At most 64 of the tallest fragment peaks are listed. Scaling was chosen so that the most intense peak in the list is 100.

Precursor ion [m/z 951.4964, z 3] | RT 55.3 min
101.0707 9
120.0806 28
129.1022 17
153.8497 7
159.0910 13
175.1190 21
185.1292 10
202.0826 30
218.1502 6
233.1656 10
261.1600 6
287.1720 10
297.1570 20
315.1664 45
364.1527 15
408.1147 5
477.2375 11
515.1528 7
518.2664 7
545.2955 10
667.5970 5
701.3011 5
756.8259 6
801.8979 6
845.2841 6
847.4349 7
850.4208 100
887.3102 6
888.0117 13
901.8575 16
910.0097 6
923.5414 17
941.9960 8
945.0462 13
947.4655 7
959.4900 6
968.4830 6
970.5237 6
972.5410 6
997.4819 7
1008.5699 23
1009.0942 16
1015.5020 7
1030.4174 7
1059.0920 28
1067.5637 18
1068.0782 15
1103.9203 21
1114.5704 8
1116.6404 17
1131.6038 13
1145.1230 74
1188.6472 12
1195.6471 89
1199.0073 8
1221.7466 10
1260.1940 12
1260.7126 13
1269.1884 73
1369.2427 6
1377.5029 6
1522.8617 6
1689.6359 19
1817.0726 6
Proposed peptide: NSLFTGDTLGAGQFSFQRPLLVLVDR with an M+1 precursor (90%)
Mods: none; Elemental formula: C129H203N35O38; From protein: Sec1 family domain-containing protein 1 (SCFD1, Q8WVM8); Organism: Homo sapiens; Precursor neutral mass: 2851.467 Da (M+1 peak)
Peak annotations: 175.12 = y1+ | 888.01 = y15++ | 1008.57 = y18++ | 1059.09 = y19++ | 1145.12 = y21++ | 1195.65 = y22++ | 1269.19 = y23++ | 1369.24 = y25++ | 202.08 = b2+ | 315.17 = b3+ | 297.16 = b3-H2O+ | 287.17 = a3+ | 233.17 = int LF-CO | 261.16 = int LF | 101.07 = immonium Q | 120.08 = immonium F

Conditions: Organism: Homo sapiens. Proteins were proteolysed with trypsin. These are HCD spectra.